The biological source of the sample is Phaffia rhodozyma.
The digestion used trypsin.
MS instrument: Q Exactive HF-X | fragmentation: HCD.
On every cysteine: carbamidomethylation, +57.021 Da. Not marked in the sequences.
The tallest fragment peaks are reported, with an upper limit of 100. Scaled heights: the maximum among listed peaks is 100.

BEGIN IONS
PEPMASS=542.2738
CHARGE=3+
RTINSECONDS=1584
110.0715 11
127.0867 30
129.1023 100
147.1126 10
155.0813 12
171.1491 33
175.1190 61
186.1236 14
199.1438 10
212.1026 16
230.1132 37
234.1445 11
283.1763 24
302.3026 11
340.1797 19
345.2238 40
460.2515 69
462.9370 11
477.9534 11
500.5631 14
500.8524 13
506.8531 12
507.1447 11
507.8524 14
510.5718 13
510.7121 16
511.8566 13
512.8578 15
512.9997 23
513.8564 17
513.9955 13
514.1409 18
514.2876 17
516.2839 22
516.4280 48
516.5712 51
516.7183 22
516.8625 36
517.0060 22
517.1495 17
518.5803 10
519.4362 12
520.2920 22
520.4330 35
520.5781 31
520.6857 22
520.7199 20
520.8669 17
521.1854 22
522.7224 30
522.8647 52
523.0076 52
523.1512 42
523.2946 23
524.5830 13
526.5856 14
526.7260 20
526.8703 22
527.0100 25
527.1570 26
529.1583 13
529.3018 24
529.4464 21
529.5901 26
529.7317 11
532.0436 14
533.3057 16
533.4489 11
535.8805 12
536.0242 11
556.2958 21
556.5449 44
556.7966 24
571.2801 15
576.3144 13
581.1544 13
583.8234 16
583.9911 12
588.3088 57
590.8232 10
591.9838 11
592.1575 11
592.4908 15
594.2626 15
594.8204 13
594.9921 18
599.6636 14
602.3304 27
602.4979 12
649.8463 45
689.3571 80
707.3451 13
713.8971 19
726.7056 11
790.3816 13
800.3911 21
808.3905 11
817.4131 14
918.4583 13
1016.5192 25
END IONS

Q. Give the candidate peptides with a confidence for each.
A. GPNSHTITQTQDAVR, 99%

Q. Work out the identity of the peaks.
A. 175.1190: y1; 345.2238: y3; 460.2515: y4; 588.3088: y5; 689.3571: y6; 817.4131: y7; 918.4583: y8; 155.0813: b2; 594.2626: b6; 707.3451: b7; 808.3905: b8; 571.2801: y5-NH3; 800.3911: y7-NH3; 790.3816: b8-H2O; 127.0867: a2; 110.0715: immonium H

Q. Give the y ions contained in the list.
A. y1, y3, y4, y5, y6, y7 and y8.

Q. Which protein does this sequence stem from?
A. T-complex protein 1 subunit zeta (A0A0F7SIY4), residues 397 to 411.

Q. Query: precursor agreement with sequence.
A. Theoretical m/z = 542.2728, thus error = +1.9 ppm.

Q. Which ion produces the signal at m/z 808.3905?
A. m/z: 808.3905 | Ion: b8 | Description: the first 8 residues (GPNSHTIT), charge 1+